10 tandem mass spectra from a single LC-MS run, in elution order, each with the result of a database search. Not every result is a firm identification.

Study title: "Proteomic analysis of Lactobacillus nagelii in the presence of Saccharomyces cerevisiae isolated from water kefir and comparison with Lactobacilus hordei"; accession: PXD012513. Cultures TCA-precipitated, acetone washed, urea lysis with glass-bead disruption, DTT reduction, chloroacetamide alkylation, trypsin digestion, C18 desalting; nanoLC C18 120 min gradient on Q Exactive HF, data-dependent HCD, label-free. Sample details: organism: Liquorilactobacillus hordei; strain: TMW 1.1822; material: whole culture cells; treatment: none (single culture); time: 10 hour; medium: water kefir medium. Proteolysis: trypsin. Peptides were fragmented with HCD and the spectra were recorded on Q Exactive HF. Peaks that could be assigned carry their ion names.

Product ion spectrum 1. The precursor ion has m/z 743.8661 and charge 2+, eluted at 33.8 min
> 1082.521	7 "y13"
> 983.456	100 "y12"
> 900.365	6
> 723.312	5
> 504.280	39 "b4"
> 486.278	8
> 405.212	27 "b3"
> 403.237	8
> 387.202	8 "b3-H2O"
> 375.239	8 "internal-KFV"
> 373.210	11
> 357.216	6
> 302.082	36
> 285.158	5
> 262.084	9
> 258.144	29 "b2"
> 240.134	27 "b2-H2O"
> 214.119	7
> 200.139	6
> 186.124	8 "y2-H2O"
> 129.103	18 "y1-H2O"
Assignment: EKFVPNGGPAGGDGGK
Confidence: toss-up, 60%
Neutral mass: 1485.718 Da

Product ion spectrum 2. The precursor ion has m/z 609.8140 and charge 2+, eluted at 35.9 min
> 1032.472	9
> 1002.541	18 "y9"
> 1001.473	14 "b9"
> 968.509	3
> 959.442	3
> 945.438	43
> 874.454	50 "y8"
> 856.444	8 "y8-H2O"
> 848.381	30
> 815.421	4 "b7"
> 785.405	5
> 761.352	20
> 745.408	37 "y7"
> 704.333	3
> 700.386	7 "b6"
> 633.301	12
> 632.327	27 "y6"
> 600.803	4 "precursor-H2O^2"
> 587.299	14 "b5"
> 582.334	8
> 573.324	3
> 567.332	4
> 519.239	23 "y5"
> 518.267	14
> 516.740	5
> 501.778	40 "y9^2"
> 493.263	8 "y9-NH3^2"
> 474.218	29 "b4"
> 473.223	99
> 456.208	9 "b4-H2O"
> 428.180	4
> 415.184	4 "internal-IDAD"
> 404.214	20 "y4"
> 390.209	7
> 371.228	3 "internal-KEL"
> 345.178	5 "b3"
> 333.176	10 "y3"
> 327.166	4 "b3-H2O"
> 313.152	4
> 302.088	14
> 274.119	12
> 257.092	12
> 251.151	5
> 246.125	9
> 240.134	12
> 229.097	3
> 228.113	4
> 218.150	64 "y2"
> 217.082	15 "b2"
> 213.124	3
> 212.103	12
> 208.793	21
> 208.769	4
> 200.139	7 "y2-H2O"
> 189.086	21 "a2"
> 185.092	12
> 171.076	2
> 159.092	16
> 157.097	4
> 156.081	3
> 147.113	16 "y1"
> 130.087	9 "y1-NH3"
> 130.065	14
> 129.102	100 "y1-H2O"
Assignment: SEKELIDADAK
Confidence: near certain, 99%
PTMs: none | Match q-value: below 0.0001 | Neutral mass: 1217.613 Da

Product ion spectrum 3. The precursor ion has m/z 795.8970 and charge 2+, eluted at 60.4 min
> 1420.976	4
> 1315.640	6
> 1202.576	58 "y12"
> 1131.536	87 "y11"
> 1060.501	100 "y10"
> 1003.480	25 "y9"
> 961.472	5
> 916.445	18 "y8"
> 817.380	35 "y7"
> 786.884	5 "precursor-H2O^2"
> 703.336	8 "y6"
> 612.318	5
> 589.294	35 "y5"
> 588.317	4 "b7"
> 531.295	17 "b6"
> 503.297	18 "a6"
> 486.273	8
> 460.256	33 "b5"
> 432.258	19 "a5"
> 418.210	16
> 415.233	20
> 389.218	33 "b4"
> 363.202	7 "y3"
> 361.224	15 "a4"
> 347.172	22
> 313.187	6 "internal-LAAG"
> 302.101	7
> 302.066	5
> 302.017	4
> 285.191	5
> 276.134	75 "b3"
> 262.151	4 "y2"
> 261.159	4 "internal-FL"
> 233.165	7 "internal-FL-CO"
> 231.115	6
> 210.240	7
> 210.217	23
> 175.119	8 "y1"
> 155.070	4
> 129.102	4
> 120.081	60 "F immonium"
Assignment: GAFLAAGSVNNPETSR
Confidence: near certain, 99%
PTMs: none | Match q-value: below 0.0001 | Neutral mass: 1589.779 Da

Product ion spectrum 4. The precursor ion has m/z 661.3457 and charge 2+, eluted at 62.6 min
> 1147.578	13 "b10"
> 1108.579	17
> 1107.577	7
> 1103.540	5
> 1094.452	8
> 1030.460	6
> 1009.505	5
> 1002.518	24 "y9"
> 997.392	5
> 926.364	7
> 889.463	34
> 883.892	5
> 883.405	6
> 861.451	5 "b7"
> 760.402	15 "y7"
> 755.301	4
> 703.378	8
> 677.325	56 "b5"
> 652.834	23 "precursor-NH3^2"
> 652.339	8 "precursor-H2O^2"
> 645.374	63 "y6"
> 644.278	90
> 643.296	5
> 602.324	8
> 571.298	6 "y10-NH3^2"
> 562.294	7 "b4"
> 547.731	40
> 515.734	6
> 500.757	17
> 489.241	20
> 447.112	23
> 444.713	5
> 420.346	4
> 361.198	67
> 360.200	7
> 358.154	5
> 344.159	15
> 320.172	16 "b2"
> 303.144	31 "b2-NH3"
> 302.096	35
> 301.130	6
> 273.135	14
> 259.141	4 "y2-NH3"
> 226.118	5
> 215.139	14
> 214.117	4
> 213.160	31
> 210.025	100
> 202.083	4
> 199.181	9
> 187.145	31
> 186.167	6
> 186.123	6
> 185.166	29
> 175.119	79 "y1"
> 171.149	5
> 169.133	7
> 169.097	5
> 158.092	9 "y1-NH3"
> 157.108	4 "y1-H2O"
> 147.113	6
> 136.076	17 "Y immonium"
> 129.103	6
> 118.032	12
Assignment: YRIEDALNATR
Confidence: near certain, 99%
PTMs: none | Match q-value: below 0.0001 | Neutral mass: 1320.677 Da

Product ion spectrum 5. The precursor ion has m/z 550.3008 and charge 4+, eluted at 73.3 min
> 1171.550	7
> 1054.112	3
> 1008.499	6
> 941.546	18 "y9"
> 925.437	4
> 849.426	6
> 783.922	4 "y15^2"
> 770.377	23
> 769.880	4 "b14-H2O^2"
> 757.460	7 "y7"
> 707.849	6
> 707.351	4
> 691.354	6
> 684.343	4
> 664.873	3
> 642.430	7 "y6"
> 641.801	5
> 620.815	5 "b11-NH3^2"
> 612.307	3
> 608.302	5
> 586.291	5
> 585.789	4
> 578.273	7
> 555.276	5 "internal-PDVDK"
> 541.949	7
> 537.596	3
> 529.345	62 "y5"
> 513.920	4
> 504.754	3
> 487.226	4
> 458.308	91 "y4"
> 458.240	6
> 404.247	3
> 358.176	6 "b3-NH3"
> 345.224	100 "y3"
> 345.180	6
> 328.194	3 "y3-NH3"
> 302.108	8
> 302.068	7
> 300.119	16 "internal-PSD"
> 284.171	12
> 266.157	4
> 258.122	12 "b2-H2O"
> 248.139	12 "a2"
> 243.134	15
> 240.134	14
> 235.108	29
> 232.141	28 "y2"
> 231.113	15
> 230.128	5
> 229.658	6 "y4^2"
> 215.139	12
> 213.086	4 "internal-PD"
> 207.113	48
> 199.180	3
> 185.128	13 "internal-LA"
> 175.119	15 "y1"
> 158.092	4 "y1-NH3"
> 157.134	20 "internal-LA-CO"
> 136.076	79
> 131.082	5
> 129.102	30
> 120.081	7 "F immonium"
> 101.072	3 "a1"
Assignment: QFVEKPDVDKAPSDLAIIGR
Confidence: very likely, 90%
PTMs: none | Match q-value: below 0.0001 | Neutral mass: 2197.174 Da

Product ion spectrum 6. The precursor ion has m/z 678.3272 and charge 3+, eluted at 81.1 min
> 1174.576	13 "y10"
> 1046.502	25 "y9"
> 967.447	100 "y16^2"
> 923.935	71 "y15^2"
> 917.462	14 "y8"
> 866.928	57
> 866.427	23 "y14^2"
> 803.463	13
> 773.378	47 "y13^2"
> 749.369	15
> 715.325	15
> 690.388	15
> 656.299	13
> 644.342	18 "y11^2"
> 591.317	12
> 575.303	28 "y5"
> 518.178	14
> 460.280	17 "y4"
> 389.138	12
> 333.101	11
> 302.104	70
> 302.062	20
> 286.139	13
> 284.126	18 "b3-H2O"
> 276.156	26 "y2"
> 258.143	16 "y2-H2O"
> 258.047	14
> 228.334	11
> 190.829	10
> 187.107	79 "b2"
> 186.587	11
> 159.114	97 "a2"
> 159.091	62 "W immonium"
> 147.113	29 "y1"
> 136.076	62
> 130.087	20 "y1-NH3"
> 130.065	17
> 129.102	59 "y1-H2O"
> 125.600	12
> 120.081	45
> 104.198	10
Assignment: VSDWEELKEDNIDALEK
Confidence: near certain, 99%
PTMs: none | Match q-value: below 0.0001 | Neutral mass: 2031.960 Da

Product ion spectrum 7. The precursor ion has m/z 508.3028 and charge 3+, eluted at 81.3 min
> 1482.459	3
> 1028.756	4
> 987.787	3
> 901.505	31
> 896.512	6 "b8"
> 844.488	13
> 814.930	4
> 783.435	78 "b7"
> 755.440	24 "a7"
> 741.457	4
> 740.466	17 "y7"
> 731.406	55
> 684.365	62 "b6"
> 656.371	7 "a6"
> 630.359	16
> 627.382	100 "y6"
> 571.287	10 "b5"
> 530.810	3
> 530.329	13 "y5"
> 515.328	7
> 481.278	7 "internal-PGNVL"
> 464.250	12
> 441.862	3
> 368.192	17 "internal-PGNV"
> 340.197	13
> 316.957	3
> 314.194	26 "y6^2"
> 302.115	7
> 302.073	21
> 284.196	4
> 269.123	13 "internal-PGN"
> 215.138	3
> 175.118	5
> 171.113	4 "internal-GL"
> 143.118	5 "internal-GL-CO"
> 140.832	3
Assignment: IREDGLVLPGNVLK
Confidence: very likely, 90%
PTMs: none | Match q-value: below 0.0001 | Neutral mass: 1521.887 Da

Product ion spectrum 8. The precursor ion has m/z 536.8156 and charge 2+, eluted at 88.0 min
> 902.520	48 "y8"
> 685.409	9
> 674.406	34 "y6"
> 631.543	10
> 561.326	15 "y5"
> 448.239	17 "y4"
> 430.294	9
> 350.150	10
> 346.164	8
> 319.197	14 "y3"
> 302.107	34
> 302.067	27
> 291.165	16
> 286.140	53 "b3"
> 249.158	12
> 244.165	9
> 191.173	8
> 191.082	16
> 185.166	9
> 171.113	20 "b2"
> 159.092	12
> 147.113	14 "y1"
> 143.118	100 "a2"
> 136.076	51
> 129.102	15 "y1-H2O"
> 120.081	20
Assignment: GIDLLLETAK
Confidence: near certain, 99%
PTMs: none | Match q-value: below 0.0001 | Neutral mass: 1071.617 Da

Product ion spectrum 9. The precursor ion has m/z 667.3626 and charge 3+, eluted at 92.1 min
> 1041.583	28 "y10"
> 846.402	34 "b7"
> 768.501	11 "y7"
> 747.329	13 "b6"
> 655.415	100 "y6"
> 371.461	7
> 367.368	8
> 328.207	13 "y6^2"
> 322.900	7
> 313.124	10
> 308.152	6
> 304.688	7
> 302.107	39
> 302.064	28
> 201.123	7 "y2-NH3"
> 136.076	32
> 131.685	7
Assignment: M(+15.99)DNKLEVIGSELPVLQAK
Confidence: very likely, 90%
PTMs: oxidation on M1 | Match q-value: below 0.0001 | Neutral mass: 1999.066 Da

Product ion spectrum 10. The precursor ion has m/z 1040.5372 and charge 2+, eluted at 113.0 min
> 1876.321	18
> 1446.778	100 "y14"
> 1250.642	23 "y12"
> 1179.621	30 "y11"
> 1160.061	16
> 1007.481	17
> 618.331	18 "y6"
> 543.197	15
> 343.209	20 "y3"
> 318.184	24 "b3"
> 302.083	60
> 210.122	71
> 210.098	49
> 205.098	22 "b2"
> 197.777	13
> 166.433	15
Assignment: GFIVGC(+57.02)PVAYELGVGFAPAR
Confidence: very likely, 90%
PTMs: carbamidomethylation on C6 | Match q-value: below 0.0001 | Neutral mass: 2079.060 Da